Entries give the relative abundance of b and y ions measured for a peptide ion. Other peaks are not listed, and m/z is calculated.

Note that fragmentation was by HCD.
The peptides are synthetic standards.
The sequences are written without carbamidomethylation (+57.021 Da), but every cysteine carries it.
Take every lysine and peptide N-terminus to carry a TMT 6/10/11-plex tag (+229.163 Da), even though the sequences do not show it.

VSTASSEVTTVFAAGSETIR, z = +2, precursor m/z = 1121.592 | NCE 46
```text
175.12 [0.71] [y1]
288.20 [0.15] [y2]
329.24 [0.84] [b1]
389.25 [0.22] [y3]
416.27 [0.57] [b2]
517.32 [0.52] [b3]
518.29 [0.06] [y4]
588.36 [0.44] [b4]
662.35 [0.12] [y6]
675.39 [0.44] [b5]
733.38 [0.13] [y7]
762.42 [0.32] [b6]
804.42 [0.16] [y8]
891.46 [1.00] [b7]
951.49 [0.16] [y9]
990.53 [0.26] [b8]
1050.56 [0.08] [y10]
1091.58 [0.09] [b9]
1151.61 [0.08] [y11]
1252.65 [0.09] [y12]
1351.72 [0.09] [y13]
```

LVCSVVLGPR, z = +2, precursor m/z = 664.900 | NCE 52
```text
175.12 [0.38] [y1]
271.18 [0.04] [y5++]
272.17 [0.17] [y2]
329.19 [0.17] [y3]
343.25 [1.00] [b1]
442.32 [0.47] [b2]
541.35 [0.04] [y5]
602.35 [0.39] [b3]
640.41 [0.03] [y6]
689.39 [0.43] [b4]
727.45 [0.03] [y7]
788.45 [0.11] [b5]
986.55 [0.02] [y9]
```

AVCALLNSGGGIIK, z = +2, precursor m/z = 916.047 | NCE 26
```text
301.21 [0.37] [b1]
376.28 [1.00] [y1]
400.28 [0.53] [b2]
489.36 [0.42] [y2]
560.31 [0.26] [b3]
602.44 [0.11] [y3]
631.34 [0.42] [b4]
659.47 [0.11] [y4]
716.49 [0.16] [y5]
744.43 [0.74] [b5]
773.51 [0.37] [y6]
857.51 [0.68] [b6]
860.54 [0.47] [y7]
971.55 [0.37] [b7]
974.58 [0.74] [y8]
1058.59 [0.21] [b8]
1087.67 [0.53] [y9]
1115.61 [0.11] [b9]
1172.63 [0.05] [b10]
1200.75 [0.26] [y10]
1229.65 [0.11] [b11]
1271.79 [0.16] [y11]
1342.73 [0.26] [b12]
1431.82 [0.32] [y12]
1455.82 [0.32] [b13]
1530.89 [0.16] [y13]
```

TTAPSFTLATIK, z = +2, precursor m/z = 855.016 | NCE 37
```text
331.22 [0.43] [b1]
376.28 [0.97] [y1]
432.27 [0.82] [b2]
489.36 [0.36] [y2]
503.30 [1.00] [b3]
590.41 [0.49] [y3]
600.36 [0.03] [b4]
661.44 [0.43] [y4]
687.39 [0.14] [b5]
774.53 [0.20] [y5]
834.46 [0.18] [b6]
875.58 [0.23] [y6]
935.50 [0.27] [b7]
1048.59 [0.21] [b8]
1109.68 [0.08] [y8]
1119.62 [0.21] [b9]
1206.73 [0.54] [y9]
1220.67 [0.18] [b10]
1277.77 [0.12] [y10]
1333.76 [0.05] [b11]
1378.81 [0.13] [y11]
```

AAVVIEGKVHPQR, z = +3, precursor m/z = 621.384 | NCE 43
```text
175.12 [1.00] [y1]
301.21 [0.52] [b1]
303.18 [0.06] [y2]
372.24 [0.69] [b2]
400.23 [0.59] [y3]
471.31 [0.75] [b3]
497.31 [0.02] [y6++]
525.82 [0.21] [y7++]
537.29 [0.21] [y4]
570.38 [0.54] [b4]
590.34 [0.03] [y8++]
613.90 [0.43] [b8++]
636.36 [0.09] [y5]
646.89 [0.05] [y9++]
663.43 [0.17] [b9++]
683.47 [0.16] [b5]
696.42 [0.08] [y10++]
731.96 [0.10] [b10++]
745.95 [0.03] [y11++]
781.47 [0.07] [y12++]
812.51 [0.12] [b6]
844.52 [0.06] [b12++]
869.53 [0.04] [b7]
993.62 [0.03] [y6]
1050.64 [0.07] [y7]
1179.68 [0.09] [y8]
1292.76 [0.08] [y9]
1391.83 [0.04] [y10]
```

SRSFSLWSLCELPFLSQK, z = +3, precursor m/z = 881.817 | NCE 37
```text
280.67 [0.01] [b3++]
296.19 [0.02] [y3++]
317.20 [0.02] [b1]
376.28 [0.63] [y1]
397.72 [0.07] [b5++]
426.26 [0.01] [y5++]
454.26 [0.09] [b6++]
474.79 [0.14] [y6++]
504.33 [0.33] [y2]
531.33 [0.03] [y7++]
547.30 [0.23] [b7++]
590.82 [0.60] [b8++]
591.37 [0.96] [y3]
647.36 [0.31] [b9++]
704.45 [0.52] [y4]
707.40 [0.03] [b4]
727.38 [0.50] [b10++]
791.90 [0.87] [b11++]
794.44 [0.06] [b5]
848.44 [0.19] [b12++]
851.52 [0.26] [y5]
896.97 [0.03] [b13++]
907.52 [0.12] [b6]
948.57 [1.00] [y6]
970.50 [0.03] [b14++]
1061.66 [0.07] [y7]
1093.60 [0.07] [b7]
1180.63 [0.08] [b8]
1190.70 [0.02] [y8]
1293.72 [0.05] [b9]
1350.73 [0.02] [y9]
1582.79 [0.07] [b11]
```

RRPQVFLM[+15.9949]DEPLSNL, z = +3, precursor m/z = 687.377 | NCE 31
```text
132.10 [0.09] [y1]
246.14 [0.23] [y2]
333.18 [0.13] [y3]
386.27 [0.01] [b1]
433.78 [0.01] [b5++]
542.37 [0.02] [b2]
543.31 [0.11] [y5]
563.86 [0.05] [b7++]
637.37 [0.12] [b8++]
672.36 [0.01] [y6]
694.89 [0.93] [b9++]
759.41 [1.00] [b10++]
807.93 [0.04] [b11++]
864.48 [0.28] [b12++]
907.99 [0.11] [b13++]
965.01 [0.12] [b14++]
```

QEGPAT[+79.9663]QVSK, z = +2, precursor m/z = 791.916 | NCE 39
```text
358.23 [0.84] [b1]
376.28 [0.86] [y1]
463.31 [0.71] [y2]
487.27 [1.00] [b2]
544.29 [0.60] [b3]
562.38 [0.39] [y3]
641.35 [0.09] [b4]
690.43 [0.32] [y4]
712.38 [0.31] [b5]
```